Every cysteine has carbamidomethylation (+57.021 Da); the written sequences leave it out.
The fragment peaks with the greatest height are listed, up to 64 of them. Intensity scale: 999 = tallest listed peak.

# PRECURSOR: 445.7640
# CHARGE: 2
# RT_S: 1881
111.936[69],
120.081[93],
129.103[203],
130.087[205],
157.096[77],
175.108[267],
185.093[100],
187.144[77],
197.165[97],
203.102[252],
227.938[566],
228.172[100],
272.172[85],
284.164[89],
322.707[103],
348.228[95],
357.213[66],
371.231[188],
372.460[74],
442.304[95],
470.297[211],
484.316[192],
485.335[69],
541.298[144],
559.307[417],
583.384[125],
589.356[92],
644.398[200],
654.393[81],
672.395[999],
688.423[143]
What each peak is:
y5 589.356
y6 688.423
b2 203.102
b5 559.307
b6 672.395
b2-18 185.093
b3-18 284.164
b5-18 541.298
a2 175.108
a6 644.398
VK internal 228.172
VKE internal 357.213
KEL internal 371.231
VKEL internal 470.297
KELI internal 484.316
Possible peptides:
  TTVKELIS, 99%
Modifications: none | Monoisotopic mass: 889.5120 Da | Precursor error: +1.6 ppm

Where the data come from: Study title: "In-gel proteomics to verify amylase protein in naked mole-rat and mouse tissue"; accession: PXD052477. The study covers Mus musculus and Heterocephalus glaber. Experimental condition: extract: in-gel tryptic digest. Digestion protease: trypsin. For these measurements the instrument was Orbitrap Exploris 480 and fragmentation was done by HCD.